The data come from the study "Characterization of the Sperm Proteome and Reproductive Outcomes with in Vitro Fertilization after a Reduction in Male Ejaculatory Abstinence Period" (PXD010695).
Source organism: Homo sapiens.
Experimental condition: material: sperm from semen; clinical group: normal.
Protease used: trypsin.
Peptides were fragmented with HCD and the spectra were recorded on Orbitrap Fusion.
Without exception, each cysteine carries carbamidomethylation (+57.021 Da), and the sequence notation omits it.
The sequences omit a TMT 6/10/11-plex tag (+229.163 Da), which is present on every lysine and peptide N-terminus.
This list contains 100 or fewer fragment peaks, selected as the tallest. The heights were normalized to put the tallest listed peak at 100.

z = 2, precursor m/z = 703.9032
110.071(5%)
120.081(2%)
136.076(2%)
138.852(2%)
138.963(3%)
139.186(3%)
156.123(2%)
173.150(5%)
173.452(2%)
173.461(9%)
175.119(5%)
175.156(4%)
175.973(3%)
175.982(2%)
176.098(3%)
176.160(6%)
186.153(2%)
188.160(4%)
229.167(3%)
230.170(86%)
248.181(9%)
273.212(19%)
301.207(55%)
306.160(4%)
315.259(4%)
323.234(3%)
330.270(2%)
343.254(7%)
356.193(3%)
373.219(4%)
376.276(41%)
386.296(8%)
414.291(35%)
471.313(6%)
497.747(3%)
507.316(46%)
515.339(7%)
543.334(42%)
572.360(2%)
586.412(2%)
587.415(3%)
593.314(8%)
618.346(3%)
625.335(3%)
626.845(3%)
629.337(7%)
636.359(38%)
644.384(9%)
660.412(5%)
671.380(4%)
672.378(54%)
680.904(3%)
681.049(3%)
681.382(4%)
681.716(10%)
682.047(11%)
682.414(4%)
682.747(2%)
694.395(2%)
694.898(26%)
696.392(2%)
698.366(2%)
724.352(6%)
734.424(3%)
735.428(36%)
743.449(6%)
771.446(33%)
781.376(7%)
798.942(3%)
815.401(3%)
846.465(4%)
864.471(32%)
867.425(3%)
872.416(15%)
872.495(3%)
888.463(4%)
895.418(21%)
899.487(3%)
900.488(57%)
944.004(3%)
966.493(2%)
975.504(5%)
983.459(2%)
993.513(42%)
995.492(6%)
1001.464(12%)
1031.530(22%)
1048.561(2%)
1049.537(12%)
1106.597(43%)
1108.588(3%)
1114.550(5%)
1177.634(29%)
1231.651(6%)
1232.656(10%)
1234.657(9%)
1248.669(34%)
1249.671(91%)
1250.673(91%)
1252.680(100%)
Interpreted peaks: [(376.276, "y1"), (507.316, "y2"), (636.359, "y3"), (735.428, "y4"), (864.471, "y5"), (993.513, "y6"), (1106.597, "y7"), (301.207, "b1"), (414.291, "b2"), (543.334, "b3"), (672.378, "b4"), (771.446, "b5"), (900.488, "b6"), (1031.530, "b7"), (618.346, "y3-H2O"), (846.465, "y5-H2O"), (975.504, "y6-H2O"), (273.212, "a1"), (386.296, "a2"), (515.339, "a3"), (644.384, "a4"), (743.449, "a5"), (872.495, "a6"), (694.898, "precursor-H2O^2"), (230.170, "intact tag")]
Hits: {"ALEEVEMK": "near certain, 99%"}
Molecular formula: C56[13C]8H109N11[15N]2O19S | Error: +1.8 ppm | Share of listed intensity explained: 53% | Cleavages seen: 7 of 7 | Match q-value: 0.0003 | Measured neutral mass: 1405.792 Da | Residues the ladder does not order: none